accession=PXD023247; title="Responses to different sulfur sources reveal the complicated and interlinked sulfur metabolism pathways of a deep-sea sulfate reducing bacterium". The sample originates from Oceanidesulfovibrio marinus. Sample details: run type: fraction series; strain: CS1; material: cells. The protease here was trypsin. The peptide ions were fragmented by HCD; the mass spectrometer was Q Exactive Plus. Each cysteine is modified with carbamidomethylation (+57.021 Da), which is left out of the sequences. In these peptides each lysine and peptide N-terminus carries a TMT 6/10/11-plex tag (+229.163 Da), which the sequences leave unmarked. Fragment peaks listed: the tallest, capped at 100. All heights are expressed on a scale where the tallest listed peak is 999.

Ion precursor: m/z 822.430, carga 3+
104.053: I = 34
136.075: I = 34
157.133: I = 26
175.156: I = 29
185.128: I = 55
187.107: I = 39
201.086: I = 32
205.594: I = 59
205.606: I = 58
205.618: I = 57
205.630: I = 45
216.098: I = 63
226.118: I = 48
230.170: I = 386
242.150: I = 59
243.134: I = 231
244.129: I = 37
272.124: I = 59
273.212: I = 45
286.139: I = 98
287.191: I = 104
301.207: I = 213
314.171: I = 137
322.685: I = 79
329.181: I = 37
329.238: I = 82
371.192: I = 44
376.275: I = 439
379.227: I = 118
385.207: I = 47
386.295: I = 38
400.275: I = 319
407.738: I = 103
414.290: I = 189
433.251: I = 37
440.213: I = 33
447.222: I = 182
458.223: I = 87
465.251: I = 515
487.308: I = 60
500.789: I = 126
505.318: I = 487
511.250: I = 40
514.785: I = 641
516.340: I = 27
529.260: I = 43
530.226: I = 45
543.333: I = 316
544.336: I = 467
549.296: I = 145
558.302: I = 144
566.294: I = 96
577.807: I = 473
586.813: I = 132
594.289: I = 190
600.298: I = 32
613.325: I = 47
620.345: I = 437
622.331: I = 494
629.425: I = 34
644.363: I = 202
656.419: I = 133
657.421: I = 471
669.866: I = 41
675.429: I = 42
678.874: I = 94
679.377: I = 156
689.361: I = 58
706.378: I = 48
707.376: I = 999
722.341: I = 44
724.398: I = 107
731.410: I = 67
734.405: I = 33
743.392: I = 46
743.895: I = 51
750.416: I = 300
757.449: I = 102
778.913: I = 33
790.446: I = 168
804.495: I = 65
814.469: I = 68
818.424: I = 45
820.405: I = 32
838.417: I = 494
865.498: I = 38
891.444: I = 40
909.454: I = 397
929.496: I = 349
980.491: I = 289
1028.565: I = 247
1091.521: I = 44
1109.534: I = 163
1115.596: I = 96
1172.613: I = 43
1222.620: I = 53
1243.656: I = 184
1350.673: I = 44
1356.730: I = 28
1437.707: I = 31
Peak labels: 104.05 is imm. M | 216.10 is int(SGA) | 226.12 is int(VSG-H2O) | 230.17 is whole tag | 242.15 is int(GAL) | 244.13 is int(VSG) | 272.12 is int(GDV) | 286.14 is int(LGD) | 314.17 is int(ALE) | 329.18 is int(SGAL) | 329.24 is b1 | 371.19 is int(GALE) | 376.28 is y1 | 385.21 is int(LGDV) | 400.28 is b2 | 487.31 is y2-H2O | 505.32 is y2 | 530.23 is int(PM(ox)LGD) | 620.35 is y3 | 644.36 is b4 | 689.36 is y4-H2O | 707.38 is y4 | 757.45 is b5 | 814.47 is b6 | 820.41 is y5-H2O | 838.42 is y5 | 865.50 is b7-CH4SO | 891.44 is y6-H2O | 909.45 is y6 | 929.50 is b7 | 980.49 is y7 | 1028.57 is b8 | 1091.52 is y8-H2O | 1109.53 is y8 | 1115.60 is b9 | 1172.61 is b10 | 1222.62 is y9 | 1243.66 is b11 | 1350.67 is y11 | 1356.73 is b12 | 1437.71 is y12
Proposed sequence: VAPM(ox)LGDVSGALEAAMSDEK (very strong, 99%)
Chemical formula: C99[13C]8H179N23[15N]2O36S2 | Bond coverage: 18 of 19 | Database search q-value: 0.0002 | Protein: Adenylosuccinate synthetase (purA, A0ABX6NJT5) | Organism: Oceanidesulfovibrio marinus | Neutral mass: 2464.268 Da